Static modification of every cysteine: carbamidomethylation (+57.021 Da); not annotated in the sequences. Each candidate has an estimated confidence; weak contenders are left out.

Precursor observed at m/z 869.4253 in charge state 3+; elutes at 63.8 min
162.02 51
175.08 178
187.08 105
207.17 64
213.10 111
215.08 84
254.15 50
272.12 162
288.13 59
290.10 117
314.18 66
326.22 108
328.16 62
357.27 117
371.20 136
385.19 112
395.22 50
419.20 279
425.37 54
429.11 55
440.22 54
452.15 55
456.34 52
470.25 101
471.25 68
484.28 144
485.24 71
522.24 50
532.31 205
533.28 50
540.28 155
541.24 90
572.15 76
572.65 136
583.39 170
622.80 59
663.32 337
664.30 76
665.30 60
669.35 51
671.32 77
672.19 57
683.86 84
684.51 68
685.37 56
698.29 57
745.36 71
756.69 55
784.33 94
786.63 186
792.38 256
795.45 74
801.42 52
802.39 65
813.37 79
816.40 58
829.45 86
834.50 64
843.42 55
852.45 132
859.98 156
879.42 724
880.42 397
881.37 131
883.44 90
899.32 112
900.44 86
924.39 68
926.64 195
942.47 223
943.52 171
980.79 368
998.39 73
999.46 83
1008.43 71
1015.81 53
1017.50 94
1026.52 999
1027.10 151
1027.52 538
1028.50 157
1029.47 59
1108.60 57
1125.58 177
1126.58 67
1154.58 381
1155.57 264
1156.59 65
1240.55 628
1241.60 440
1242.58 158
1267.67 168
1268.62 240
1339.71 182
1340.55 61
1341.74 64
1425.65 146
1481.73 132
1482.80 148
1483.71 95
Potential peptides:
#1 ITGIVVDDEPDIVDVFSEMLEDR (99%)
Modified residues: none | Elemental formula: C113H180N26O42S | Mass error: +2.7 ppm | Backbone bonds with an ion: 20 of 22 | From protein: Response regulator receiver protein (Nmar_0452, A9A5E9) | Protein's organism: Nitrosopumilus maritimus | Neutral mass: 2605.254 Da
What each peak is:
- 175.08: y_1
- 290.10: y_2
- 419.20: y_3
- 532.31: y_4
- 663.32: y_5
- 792.38: y_6
- 879.42: y_7
- 440.22: y_7^2
- 1026.52: y_8
- 1125.58: y_9
- 1240.55: y_10
- 1339.71: y_11
- 784.33: y_13^2
- 215.08: b_2
- 385.19: b_4
- 484.28: b_5
- 583.39: b_6
- 698.29: b_7
- 813.37: b_8
- 942.47: b_9
- 1154.58: b_11
- 1267.67: b_12
- 683.86: b_13^2
- 1481.73: b_14
- 1008.43: y_8-H2O
- 1108.60: y_9-NH3
- 254.15: b_3-H2O
- 795.45: b_8-H2O
- 924.39: b_9-H2O
- 187.08: a_2
- 357.27: a_4
- 456.34: a_5
- 272.12: b_3 or y_2-H2O
- 533.28: y_4 M+1
- 664.30: y_5 M+1
- 880.42: y_7 M+1
- 943.52: b_9 M+1
- 1126.58: y_9 M+1
- 1155.57: b_11 M+1
- 1241.60: y_10 M+1
- 1340.55: y_11 M+1
- 1482.80: b_14 M+1

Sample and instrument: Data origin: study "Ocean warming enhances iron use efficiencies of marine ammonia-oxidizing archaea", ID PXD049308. The sample was taken from Nitrosopumilus maritimus SCM1. Sample details: strain: SCM1; material: whole cells; medium: trace metal clean medium with 1 mM ammonia. Proteins were cut into peptides with trypsin. These spectra were measured on Orbitrap Fusion. Fragment tolerance: 0.5 m/z.